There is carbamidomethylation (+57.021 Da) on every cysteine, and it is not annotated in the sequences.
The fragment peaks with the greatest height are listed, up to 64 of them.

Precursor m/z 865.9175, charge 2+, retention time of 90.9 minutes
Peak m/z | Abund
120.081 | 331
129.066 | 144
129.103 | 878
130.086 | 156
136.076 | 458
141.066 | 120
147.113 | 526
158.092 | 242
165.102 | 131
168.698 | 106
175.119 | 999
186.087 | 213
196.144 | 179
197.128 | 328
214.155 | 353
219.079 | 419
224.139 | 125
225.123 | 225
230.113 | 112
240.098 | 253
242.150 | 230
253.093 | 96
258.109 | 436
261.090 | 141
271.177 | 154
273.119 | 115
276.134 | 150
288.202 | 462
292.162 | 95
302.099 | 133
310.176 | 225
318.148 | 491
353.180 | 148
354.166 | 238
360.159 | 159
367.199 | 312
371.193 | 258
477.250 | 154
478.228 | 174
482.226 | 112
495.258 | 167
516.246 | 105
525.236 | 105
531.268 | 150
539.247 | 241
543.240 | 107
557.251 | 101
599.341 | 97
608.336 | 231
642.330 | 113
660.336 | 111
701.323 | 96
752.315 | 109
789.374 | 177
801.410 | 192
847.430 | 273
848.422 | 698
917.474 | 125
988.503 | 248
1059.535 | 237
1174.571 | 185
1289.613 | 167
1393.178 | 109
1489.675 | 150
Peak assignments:
y1 175.119
y5 660.336
y6 789.374
y7 917.474
y8 988.503
y9 1059.535
y10 1174.571
y11 1289.613
y13 1489.675
b2 242.150
b3 371.193
b5 557.251
y1-NH3 158.092
y5-H2O 642.330
b2-H2O 224.139
b2-NH3 225.123
b3-H2O 353.180
b3-NH3 354.166
b5-H2O 539.247
a2 214.155
internal DAA 258.109
internal AAK 271.177
internal ADD 302.099
Possible sequences:
1. QLEADDAAKEEEVQR (99%)
Mods: none; Formula: C70H115N21O30; Calculated mass: 1729.8119 Da; Mass error: +5.0 ppm; Share of listed intensity explained: 36%; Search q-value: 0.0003; Protein's organism: Chlamydomonas reinhardtii; Precursor neutral mass: 1729.820 Da; Residues the ladder does not order: Q1-L2, E11-Q14

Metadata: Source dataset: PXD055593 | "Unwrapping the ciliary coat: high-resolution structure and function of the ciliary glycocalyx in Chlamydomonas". The biological material was derived from Chlamydomonas reinhardtii. The study characterises the ciliary glycocalyx of Chlamydomonas reinhardtii, whose main component is the mucin-like glycoprotein FMG1B, using cryo-EM, cryo-ET and proteomics, and compares wild type with fmg1b and fmg1a-fmg1b mutants. The runs deposited here are in-source CID LC-MS/MS analyses of isolated cilia from the wild-type strain, used to identify N-glycosites of FMG1B. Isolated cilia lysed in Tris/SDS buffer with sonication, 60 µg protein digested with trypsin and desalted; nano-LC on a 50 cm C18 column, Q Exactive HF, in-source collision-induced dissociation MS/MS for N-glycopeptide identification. Conditions of this sample: strain: M32; genotype: wild type; material: isolated cilia. Protease used: trypsin. Run on Q Exactive HF, fragmented with HCD.